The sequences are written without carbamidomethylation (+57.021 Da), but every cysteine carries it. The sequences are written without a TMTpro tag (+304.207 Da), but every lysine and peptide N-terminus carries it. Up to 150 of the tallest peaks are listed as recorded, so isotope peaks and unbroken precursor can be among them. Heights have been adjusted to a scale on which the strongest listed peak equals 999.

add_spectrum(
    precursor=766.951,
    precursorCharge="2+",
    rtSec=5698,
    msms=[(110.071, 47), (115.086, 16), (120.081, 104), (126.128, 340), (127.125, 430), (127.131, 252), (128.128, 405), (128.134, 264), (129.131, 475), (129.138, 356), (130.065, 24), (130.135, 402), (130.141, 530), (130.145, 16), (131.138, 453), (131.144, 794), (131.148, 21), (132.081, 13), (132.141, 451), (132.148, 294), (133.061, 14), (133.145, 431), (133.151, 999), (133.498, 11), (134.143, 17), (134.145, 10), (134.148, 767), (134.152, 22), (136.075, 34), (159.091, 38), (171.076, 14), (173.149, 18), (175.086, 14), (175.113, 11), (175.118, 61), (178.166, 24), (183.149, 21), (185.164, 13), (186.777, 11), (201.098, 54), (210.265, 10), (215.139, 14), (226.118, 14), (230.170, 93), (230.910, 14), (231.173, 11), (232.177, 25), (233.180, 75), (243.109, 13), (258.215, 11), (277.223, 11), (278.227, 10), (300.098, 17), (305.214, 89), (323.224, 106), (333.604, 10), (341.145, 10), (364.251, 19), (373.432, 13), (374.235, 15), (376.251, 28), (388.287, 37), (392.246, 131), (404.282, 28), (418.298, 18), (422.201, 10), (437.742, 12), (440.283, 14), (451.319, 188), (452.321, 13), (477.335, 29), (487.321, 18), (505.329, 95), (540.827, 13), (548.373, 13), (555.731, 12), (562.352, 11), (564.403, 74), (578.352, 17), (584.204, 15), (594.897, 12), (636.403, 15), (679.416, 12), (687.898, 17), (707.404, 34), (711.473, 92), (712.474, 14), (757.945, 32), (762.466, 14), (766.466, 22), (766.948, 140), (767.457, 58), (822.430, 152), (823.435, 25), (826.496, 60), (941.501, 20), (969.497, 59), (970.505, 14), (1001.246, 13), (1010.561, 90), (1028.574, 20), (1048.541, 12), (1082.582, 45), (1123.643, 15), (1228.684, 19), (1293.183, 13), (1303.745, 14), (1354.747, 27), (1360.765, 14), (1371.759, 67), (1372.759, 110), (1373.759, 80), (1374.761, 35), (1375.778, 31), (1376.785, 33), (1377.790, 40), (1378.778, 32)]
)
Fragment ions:
mz,ion
120.081,imm(F)
126.128,reporter ion
127.125,reporter ion
127.131,reporter ion
128.128,reporter ion
128.134,reporter ion
129.131,reporter ion
129.138,reporter ion
130.135,reporter ion
130.141,reporter ion
130.145,reporter ion
131.138,reporter ion
131.144,reporter ion
131.148,reporter ion
132.141,reporter ion
132.148,reporter ion
133.145,reporter ion
133.151,reporter ion
134.143,reporter ion
134.145,reporter ion
134.148,reporter ion
134.152,reporter ion
159.091,imm(W)
305.214,tag ion
364.251,a1
392.246,b1
451.319,y1
452.321,y1 13C
477.335,a2
487.321,b2-H2O
505.329,b2
564.403,y2
707.404,b3
711.473,y3
712.474,y3 13C
757.945,precursor-H2O++
766.948,precursor++
767.457,precursor++ 13C
822.430,b4
823.435,b4 13C
826.496,y4
941.501,a5
969.497,b5
970.505,b5 13C
1010.561,y5-H2O
1028.574,y5
1082.582,b6
1123.643,y6-H2O
Best hit: SLW(ox)DFLK
Confidence: 0.90
Calculated mass: 1531.8896 Da
Matched intensity: 84%
Backbone bonds with an ion: 6 of 6
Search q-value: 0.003
Neutral mass: 1531.887 Da

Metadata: Species: Homo sapiens. Digestion: trypsin. The instrument was Orbitrap Exploris 480, and the fragmentation method was HCD.